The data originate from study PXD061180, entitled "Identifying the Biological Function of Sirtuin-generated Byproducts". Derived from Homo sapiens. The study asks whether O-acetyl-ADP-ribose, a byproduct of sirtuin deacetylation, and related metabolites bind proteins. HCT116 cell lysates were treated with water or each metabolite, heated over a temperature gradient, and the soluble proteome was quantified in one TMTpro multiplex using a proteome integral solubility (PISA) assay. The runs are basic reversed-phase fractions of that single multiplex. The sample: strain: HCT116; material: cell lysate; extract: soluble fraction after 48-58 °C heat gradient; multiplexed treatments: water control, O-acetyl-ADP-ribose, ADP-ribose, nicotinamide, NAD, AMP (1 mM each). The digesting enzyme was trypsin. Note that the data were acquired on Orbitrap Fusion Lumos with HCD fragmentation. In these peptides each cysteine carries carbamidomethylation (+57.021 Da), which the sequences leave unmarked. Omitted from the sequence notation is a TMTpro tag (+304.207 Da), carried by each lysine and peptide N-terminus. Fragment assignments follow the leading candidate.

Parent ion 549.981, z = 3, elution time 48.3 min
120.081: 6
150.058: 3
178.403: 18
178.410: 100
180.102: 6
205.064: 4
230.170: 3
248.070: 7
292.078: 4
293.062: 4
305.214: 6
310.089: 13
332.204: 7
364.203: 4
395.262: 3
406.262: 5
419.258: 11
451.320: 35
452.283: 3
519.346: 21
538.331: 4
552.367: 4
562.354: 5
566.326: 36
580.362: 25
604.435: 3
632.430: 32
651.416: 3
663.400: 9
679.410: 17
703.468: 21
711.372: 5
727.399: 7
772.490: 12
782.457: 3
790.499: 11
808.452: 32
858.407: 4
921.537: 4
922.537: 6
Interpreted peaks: {"451.320": "y1", "580.362": "y2", "727.399": "y3", "364.203": "y3++", "419.258": "b1", "566.326": "b2", "679.410": "b3", "808.452": "b4", "921.537": "b5", "562.354": "y2-H2O", "663.400": "y3-CH4SO", "332.204": "y3-CH4SO++", "538.331": "a2", "651.416": "a3", "120.081": "Imm-F", "305.214": "whole tag"}
Rank 1: NFIELM(+15.99)EK
How sure: 99%
Chemical formula: C62[13C]14H124N12[15N]4O21S
Monoisotopic mass: 1646.9199 Da
Explained intensity: 41%
Bond coverage: 7 of 7
Neutral mass: 1646.921 Da